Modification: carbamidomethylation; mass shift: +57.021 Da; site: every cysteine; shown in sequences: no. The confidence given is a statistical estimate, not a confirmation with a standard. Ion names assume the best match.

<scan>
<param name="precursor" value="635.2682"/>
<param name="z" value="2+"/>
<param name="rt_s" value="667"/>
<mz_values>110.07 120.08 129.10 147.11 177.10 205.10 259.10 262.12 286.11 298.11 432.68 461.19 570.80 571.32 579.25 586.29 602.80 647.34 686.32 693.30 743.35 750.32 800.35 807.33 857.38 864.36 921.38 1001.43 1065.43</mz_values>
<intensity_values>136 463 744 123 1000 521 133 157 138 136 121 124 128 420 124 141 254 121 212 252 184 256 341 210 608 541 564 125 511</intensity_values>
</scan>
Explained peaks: {"147.11": "y1+", "579.25": "y7+", "693.30": "y9+", "750.32": "y10+", "807.33": "y11+", "864.36": "y12+", "432.68": "y12++", "921.38": "y13+", "461.19": "y13++", "1065.43": "y15+", "205.10": "b2+", "262.12": "b3+", "129.10": "y1-H2O+", "686.32": "y10-CH4SO+", "857.38": "y13-CH4SO+", "1001.43": "y15-CH4SO+", "177.10": "a2+", "259.10": "int GSGG", "120.08": "imm F"}
Best hit: GFGSGGGGGGGGGGGM(+15.99)K, secure
Formula: C49H76N18O20S; Share of listed intensity explained: 77%; Bond coverage: 9 of 16; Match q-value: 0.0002; Neutral mass: 1268.522 Da

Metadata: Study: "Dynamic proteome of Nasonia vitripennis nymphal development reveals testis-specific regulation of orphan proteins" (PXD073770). The biological source of the sample is Nasonia vitripennis. The protease here was trypsin. Run on Q Exactive HF.